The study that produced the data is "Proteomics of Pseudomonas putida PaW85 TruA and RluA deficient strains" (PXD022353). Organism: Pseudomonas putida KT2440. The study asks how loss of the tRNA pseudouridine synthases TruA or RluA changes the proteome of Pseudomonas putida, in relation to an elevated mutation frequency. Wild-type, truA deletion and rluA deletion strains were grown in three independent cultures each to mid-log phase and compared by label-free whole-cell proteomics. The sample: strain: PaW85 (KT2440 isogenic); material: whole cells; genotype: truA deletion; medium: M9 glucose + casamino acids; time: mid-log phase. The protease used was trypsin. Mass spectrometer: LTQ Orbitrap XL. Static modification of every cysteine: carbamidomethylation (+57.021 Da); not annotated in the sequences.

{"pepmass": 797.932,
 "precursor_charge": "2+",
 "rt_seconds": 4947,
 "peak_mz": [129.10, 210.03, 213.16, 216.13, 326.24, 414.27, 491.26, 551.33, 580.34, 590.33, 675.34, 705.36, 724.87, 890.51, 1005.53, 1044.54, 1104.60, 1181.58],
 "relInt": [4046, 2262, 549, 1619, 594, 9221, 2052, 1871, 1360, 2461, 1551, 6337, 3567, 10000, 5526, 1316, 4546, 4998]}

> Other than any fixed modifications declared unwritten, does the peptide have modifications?
The answer is no.

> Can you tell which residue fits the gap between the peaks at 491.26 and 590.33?
They sit 99.07 apart, and that matches valine (V) (residue mass 99.07).

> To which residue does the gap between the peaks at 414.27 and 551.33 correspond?
The distance between the peaks is 137.06, which fits the residue mass of histidine (H), 137.06.

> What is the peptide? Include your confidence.
FGASKVDPLEHPAVK
Conf.: high

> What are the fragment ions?
129.10 → y1-H2O
216.13 → internal SK
414.27 → y4
491.26 → b5
551.33 → y5
590.33 → b6
675.34 → b13++
705.36 → b7
724.87 → b14++
890.51 → y8
1005.53 → y9
1044.54 → b10
1104.60 → y10
1181.58 → b11

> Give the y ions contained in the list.
y4, y5, y8, y9 and y10.

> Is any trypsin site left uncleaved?
Yes: after K5 (1 in all).

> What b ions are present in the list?
b5, b6, b7, b10, b11, b13 and b14.